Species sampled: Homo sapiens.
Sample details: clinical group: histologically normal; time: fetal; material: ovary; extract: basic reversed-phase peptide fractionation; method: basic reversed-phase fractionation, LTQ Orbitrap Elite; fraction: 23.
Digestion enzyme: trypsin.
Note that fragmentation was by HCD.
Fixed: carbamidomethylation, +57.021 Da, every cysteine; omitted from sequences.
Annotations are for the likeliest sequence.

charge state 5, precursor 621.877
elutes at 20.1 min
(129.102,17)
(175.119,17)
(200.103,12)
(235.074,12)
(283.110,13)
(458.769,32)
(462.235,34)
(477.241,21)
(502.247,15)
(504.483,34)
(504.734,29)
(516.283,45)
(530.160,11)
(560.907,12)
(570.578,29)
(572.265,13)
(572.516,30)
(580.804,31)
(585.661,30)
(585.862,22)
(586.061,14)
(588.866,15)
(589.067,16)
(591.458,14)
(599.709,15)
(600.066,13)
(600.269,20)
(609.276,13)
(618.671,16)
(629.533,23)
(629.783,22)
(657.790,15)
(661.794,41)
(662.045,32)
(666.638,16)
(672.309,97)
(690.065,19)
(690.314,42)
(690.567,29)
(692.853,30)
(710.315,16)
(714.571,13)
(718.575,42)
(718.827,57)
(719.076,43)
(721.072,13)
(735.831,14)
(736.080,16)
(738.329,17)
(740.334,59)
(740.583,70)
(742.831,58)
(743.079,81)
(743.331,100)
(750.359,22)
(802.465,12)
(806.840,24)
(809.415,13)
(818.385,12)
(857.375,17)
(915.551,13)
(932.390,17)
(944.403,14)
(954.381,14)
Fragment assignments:
175.12: y1
477.24: y4
458.77: y8²⁺
516.28: y9²⁺
580.80: y10²⁺
692.85: y12²⁺
462.24: y12³⁺
750.36: y13²⁺
672.31: y17³⁺
235.07: b2
First choice: M(ox)SNLENDRDERDDDSHEDRGIISNTR
Posterior probability: 0.90
Also possible: nothing close
Mods: oxidation on M1
Calculated monoisotopic mass: 3104.3450 Da
Matched intensity: 20%
Protein match: VWFA and cache domain-containing protein 1 (CACHD1, Q5VU97)
Taxon: Homo sapiens
Order not fixed by the main ion series: M1-S2, N3-D9, E10-D13, S15-H16, R19-I22, S23-T25